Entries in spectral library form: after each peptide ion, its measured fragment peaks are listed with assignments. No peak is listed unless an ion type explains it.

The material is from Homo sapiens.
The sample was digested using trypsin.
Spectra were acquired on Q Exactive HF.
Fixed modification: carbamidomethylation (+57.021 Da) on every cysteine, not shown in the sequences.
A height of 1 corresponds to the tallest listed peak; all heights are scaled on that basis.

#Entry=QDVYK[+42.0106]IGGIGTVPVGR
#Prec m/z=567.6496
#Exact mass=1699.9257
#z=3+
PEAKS
> (126.092,0.584) K(ac)-NH3 immonium
> (136.076,0.249) Y immonium
> (143.118,0.107) K(ac) immonium
> (158.091,0.057) y1-NH3
> (169.133,0.108) internal VP-CO
> (175.119,0.169) y1
> (197.128,0.093) internal VP
> (201.124,0.093) internal TV
> (214.634,0.145) y4++
> (226.082,0.069) b2-H2O
> (228.134,0.087) internal IGG
> (232.139,0.096) y2
> (244.092,0.124) b2
> (254.151,0.060) internal PVG
> (331.208,0.075) y3
> (334.176,0.150) internal YK[+42.0106]
> (338.671,0.059) b5++
> (343.160,0.212) b3
> (395.207,0.067) b6++
> (411.235,0.128) y4-NH3
> (428.261,1.000) y4
> (489.199,0.077) b4-NH3
> (506.224,0.137) b4
> (527.329,0.156) y5
> (548.273,0.078) internal DVYK[+42.0106]
> (628.377,0.191) y6
> (658.315,0.095) b5-H2O
> (659.310,0.100) b5-NH3
> (667.386,0.158) y7-H2O
> (676.330,0.148) b5
> (685.399,0.839) y7
> (772.392,0.076) b6-NH3
> (828.422,0.066) b7-H2O
> (855.502,0.064) y9
> (886.433,0.059) b8-NH3
> (894.514,0.090) y10-H2O
> (895.503,0.069) y10-NH3
> (912.530,0.160) y10
$$$$
Match confidence: firm

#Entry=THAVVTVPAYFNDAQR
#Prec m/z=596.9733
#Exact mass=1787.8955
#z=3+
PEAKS
> (136.076,1.000) Y immonium
> (141.102,0.387) internal PA-CO
> (169.098,0.482) internal PA
> (173.129,0.432) internal VT-CO
> (175.119,0.344) y1
> (201.125,0.234) internal VT
> (239.114,0.387) b2
> (310.150,0.539) b3
> (374.214,0.393) y3
> (409.221,0.416) b4
> (508.291,0.361) b5
> (541.262,0.188) y9++
> (591.329,0.714) b6-H2O
> (603.286,0.828) y5
> (609.337,0.370) b6
> (690.393,0.417) b7-H2O
> (708.406,0.255) b7
> (750.353,0.675) y6
> (913.422,0.792) y7
> (984.445,0.321) y8
> (1081.508,0.519) y9
$$$$
Match confidence: firm

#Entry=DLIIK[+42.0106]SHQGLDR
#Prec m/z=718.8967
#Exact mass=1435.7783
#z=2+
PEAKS
> (110.071,0.027) H immonium
> (126.091,0.250) K(ac)-NH3 immonium
> (175.119,0.321) y1
> (199.180,0.109) internal LI-CO
> (201.123,0.669) a2
> (225.097,0.028) internal SH
> (227.176,0.060) internal LI
> (229.118,0.955) b2
> (258.144,0.029) internal K[+42.0106]S
> (266.124,0.025) internal HQ
> (273.118,0.021) y2-NH3
> (284.197,0.112) internal IK[+42.0106]
> (286.138,0.024) internal GLD
> (290.145,0.063) y2
> (314.207,0.021) a3
> (342.202,0.764) b3
> (353.218,0.039) internal IK[+42.0106]S-H2O
> (363.186,0.042) y6++
> (371.227,0.040) internal IK[+42.0106]S
> (397.278,0.046) internal IIK[+42.0106]
> (403.226,0.042) y3
> (406.706,0.028) y7++
> (455.287,0.097) b4
> (460.252,0.288) y4
> (482.752,0.031) y8-H2O++
> (491.756,0.316) y8++
> (508.289,0.024) internal IK[+42.0106]SH
> (539.290,0.049) y9-H2O++
> (548.299,0.400) y9++
> (570.297,0.037) y5-H2O
> (571.281,0.076) y5-NH3
> (588.309,0.215) y5
> (604.840,0.243) y10++
> (625.391,0.027) b5
> (661.382,0.045) y11++
> (725.368,0.396) y6
> (794.391,0.032) y7-H2O
> (795.381,0.060) y7-NH3
> (812.400,1.000) y7
> (964.487,0.036) y8-H2O
> (965.477,0.052) y8-NH3
> (977.545,0.034) b8
> (982.506,0.884) y8
> (1077.588,0.028) y9-H2O
> (1095.587,0.635) y9
> (1208.672,0.103) y10
$$$$
Match confidence: firm